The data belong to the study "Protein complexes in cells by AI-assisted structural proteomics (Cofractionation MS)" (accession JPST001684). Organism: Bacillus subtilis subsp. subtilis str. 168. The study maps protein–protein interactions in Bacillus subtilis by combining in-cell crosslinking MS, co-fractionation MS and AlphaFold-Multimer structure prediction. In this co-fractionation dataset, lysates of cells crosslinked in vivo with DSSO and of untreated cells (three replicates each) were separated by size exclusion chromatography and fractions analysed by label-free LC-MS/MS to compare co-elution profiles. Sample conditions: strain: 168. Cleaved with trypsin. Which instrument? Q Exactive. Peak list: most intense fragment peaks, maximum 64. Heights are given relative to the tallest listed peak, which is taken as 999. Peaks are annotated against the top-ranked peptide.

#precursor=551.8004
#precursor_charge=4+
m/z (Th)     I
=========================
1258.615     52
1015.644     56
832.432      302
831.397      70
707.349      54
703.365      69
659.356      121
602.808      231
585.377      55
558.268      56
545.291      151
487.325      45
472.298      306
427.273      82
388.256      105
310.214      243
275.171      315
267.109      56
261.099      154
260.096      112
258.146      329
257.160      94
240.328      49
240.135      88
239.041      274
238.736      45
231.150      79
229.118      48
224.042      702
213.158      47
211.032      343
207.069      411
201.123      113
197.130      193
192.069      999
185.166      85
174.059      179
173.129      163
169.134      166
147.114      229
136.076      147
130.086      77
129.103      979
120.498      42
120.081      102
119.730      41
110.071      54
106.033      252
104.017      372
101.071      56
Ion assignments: nothing assigned
Leading candidate: no reliable match